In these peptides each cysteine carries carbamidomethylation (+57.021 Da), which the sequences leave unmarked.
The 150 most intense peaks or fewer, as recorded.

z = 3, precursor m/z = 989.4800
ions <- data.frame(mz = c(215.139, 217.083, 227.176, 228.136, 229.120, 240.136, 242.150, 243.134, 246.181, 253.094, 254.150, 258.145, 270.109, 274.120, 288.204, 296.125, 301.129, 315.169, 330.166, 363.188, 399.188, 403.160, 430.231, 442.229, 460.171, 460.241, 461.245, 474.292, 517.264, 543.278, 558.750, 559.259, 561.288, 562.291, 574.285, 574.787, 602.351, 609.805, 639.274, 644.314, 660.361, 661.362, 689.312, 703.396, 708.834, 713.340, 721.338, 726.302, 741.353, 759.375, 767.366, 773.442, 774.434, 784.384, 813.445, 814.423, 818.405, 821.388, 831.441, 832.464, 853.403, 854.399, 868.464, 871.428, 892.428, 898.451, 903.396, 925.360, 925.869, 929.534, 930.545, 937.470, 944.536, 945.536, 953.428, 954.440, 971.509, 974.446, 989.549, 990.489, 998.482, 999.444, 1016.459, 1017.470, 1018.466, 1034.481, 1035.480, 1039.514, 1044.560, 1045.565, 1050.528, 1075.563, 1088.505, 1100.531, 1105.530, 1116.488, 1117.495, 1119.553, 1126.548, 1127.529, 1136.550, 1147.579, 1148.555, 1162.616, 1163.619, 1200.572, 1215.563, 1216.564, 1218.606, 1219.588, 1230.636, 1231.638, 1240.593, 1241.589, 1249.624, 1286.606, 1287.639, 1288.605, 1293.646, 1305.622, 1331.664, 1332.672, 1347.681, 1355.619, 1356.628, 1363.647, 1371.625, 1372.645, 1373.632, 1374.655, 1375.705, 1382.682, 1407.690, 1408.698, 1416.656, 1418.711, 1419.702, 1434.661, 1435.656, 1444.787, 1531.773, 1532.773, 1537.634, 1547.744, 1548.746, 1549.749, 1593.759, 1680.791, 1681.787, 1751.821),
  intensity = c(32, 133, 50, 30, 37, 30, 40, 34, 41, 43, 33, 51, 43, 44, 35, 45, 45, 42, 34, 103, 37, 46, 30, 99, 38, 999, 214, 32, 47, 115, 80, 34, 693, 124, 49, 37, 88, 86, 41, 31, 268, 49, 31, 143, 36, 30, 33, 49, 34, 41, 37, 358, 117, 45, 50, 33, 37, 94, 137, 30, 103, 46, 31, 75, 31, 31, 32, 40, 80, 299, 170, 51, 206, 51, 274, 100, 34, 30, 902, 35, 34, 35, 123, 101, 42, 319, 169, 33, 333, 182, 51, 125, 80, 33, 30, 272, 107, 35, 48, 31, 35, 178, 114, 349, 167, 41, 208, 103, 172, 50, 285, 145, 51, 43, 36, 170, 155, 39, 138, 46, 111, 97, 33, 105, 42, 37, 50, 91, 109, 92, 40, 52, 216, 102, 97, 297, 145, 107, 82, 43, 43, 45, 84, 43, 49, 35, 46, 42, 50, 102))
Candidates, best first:
  ILGQEGDASYLASEISTWDGVIVTPSEK selected as M+1 (prob. 0.90)
Intensity explained: 49%
Protein match: Interleukin enhancer-binding factor 2 (ILF2, Q12905)
Taxon: Homo sapiens
Residues whose order the peaks leave open: G3-D7, G20-V21, S26-K28
Annotation: 363.188 -> y3, 460.241 -> y4, 561.288 -> y5, 660.361 -> y6, 773.442 -> y7, 929.534 -> y9, 1044.560 -> y10, 1230.636 -> y11, 1331.664 -> y12, 1418.711 -> y13, 1531.773 -> y14, 227.176 -> b2, 713.340 -> b7, 784.384 -> b8, 871.428 -> b9, 1034.481 -> b10, 1147.579 -> b11, 1218.606 -> b12, 1305.622 -> b13, 1434.661 -> b14, 1547.744 -> b15, 258.145 -> y2-H2O, 442.229 -> y4-H2O, 543.278 -> y5-H2O, 1039.514 -> y19-NH3^2, 767.366 -> b8-NH3, 853.403 -> b9-H2O, 1016.459 -> b10-H2O, 1200.572 -> b12-H2O, 1287.639 -> b13-H2O, 1288.605 -> b13-NH3, 1416.656 -> b14-H2O, 215.139 -> int. EI-CO, 217.083 -> int. SE, 243.134 -> int. EI, 330.166 -> int. SEI, 403.160 -> int. TWD, 461.245 -> y4 isotope, 562.291 -> y5 isotope, 661.362 -> y6 isotope, 854.399 -> b9-H2O isotope, 930.545 -> y9 isotope, 1017.470 -> b10-H2O isotope, 1018.466 -> b10-H2O 2nd isotope, 1035.480 -> b10 isotope, 1045.565 -> y10 isotope, 1231.638 -> y11 isotope, 1332.672 -> y12 isotope, 1435.656 -> b14 isotope, 1532.773 -> y14 isotope, 1548.746 -> b15 isotope, 1549.749 -> b15 2nd isotope

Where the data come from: Organism(s): Homo sapiens. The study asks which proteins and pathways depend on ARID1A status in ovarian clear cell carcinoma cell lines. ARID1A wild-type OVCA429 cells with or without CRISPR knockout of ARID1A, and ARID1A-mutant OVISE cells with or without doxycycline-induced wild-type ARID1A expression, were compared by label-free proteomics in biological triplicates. Sample details: strain: OVISE; material: cultured cells; genotype: ARID1A mutant with tet-inducible wild-type ARID1A; treatment: doxycycline (ARID1A induction); dose: 1 µg/ml; time: 96 h; medium: RPMI 1640 with 10% fetal calf serum. The proteins had been digested by trypsin. The experiment used HCD for fragmentation.